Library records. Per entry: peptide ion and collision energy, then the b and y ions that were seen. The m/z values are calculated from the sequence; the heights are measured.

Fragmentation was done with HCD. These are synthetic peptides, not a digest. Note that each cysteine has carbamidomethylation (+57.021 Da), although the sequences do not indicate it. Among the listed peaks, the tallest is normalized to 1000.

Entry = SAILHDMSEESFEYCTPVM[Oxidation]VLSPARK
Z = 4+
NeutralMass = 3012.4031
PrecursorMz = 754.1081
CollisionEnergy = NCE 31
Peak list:
• 147.113 441 y1+
• 159.076 218 b2+
• 272.160 220 b3+
• 459.266 147 y8++
• 471.304 647 y4+
• 522.303 224 b5+
• 557.248 101 b10++
• 557.326 1000 y10++
• 558.336 909 y5+
• 607.850 365 y11++
• 637.330 408 b6+
• 671.420 494 y6+
• 687.865 222 y12++
• 768.371 314 b7+
• 769.397 414 y13++
• 833.918 224 y14++
• 855.403 269 b8+
• 917.524 317 y8+
• 984.445 301 b9+
• 1200.520 277 b11+
END

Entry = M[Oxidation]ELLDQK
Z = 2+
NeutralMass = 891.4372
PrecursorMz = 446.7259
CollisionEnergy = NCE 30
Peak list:
• 147.113 407 y1+
• 275.171 1000 y2+
• 277.085 611 b2+
• 308.687 29 y5++
• 390.169 485 b3+
• 390.198 332 y3+
• 503.282 873 y4+
• 616.366 809 y5+
• 618.280 126 b5+
• 745.409 241 y6+
END

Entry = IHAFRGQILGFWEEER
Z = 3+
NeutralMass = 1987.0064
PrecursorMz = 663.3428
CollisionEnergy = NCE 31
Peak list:
• 175.119 147 y1+
• 251.150 199 b2+
• 304.162 111 y2+
• 322.187 44 b3+
• 374.667 23 y5++
• 405.722 168 b7++
• 433.204 42 y3+
• 462.264 145 b8++
• 518.806 18 b9++
• 547.317 47 b10++
• 562.247 97 y4+
• 620.851 18 b11++
• 748.326 152 y5+
• 760.386 22 y12++
• 778.412 24 b13++
• 810.437 84 b7+
• 833.920 170 y13++
• 869.439 1000 y14++
• 895.394 43 y6+
• 907.455 19 b15++
• 923.521 65 b8+
• 937.968 111 y15++
• 952.416 249 y7+
• 1065.500 92 y8+
• 1093.626 20 b10+
• 1178.584 26 y9+
END

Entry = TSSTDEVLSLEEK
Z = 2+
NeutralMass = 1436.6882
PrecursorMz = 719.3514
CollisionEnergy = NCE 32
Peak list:
• 147.113 286 y1+
• 189.087 591 b2+
• 276.119 44 b3+
• 276.155 280 y2+
• 405.198 225 y3+
• 492.194 62 b5+
• 518.282 254 y4+
• 605.314 943 y5+
• 621.236 49 b6+
• 718.398 1000 y6+
• 720.305 49 b7+
• 817.467 518 y7+
• 920.421 20 b9+
• 946.509 391 y8+
• 1061.536 536 y9+
• 1162.584 301 y10+
• 1249.616 469 y11+
• 1336.648 53 y12+
END

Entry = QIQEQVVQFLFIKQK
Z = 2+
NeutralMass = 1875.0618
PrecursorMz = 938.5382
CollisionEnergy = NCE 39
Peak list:
• 147.113 186 y1+
• 242.150 720 b2+
• 275.171 592 y2+
• 370.208 243 b3+
• 403.266 1000 y3+
• 499.251 264 b4+
• 516.350 493 y4+
• 627.310 80 b5+
• 663.419 415 y5+
• 726.378 93 b6+
• 776.503 232 y6+
• 874.509 78 y14++
• 923.571 195 y7+
• 1051.630 120 y8+
• 1150.698 144 y9+
• 1249.767 110 y10+
• 1634.927 61 y13+
END

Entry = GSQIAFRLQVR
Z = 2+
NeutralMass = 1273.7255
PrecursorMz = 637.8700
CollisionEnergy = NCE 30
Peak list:
• 145.061 37 b2+
• 175.119 1000 y1+
• 273.119 550 b3+
• 274.187 109 y2+
• 386.203 195 b4+
• 402.246 56 y3+
• 445.272 38 y7++
• 457.241 114 b5+
• 501.814 55 y8++
• 515.330 195 y4+
• 565.843 107 y9++
• 609.359 43 y10++
• 760.410 142 b7+
• 873.494 321 b8+
• 889.537 53 y7+
• 1001.553 200 b9+
• 1100.621 493 b10+
END

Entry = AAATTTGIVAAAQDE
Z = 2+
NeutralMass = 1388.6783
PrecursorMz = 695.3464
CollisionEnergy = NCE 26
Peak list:
• 143.081 164 b2+
• 148.060 332 y1+
• 214.119 152 b3+
• 263.087 1000 y2+
• 315.166 125 b4+
• 391.146 556 y3+
• 416.214 49 b5+
• 462.183 443 y4+
• 517.262 51 b6+
• 533.220 344 y5+
• 574.283 184 b7+
• 604.257 497 y6+
• 687.367 427 b8+
• 703.326 807 y7+
• 786.436 349 b9+
• 816.410 25 y8+
• 857.473 276 b10+
• 873.431 38 y9+
• 928.510 229 b11+
• 974.479 47 y10+
• 999.547 123 b12+
• 1075.527 43 y11+
• 1127.605 38 b13+
• 1176.574 31 y12+
• 1242.632 30 b14+
END

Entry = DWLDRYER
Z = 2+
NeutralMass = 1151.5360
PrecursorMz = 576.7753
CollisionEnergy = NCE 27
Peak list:
• 175.119 139 y1+
• 302.114 78 b2+
• 304.162 10 y2+
• 312.167 302 y4++
• 369.680 5 y5++
• 415.198 13 b3+
• 426.222 20 y6++
• 467.225 21 y3+
• 519.262 1000 y7++
• 530.225 7 b4+
• 623.326 14 y4+
• 686.326 9 b5+
• 849.389 13 b6+
• 978.432 105 b7+
END

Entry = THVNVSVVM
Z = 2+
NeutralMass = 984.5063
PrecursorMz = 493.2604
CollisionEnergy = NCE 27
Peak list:
• 150.058 1000 y1+
• 239.114 77 b2+
• 249.127 650 y2+
• 319.666 87 b6++
• 338.182 139 b3+
• 369.201 53 b7++
• 435.227 37 y4+
• 452.225 91 b4+
• 551.294 383 b5+
• 638.326 424 b6+
• 737.394 996 b7+
• 836.462 383 b8+
END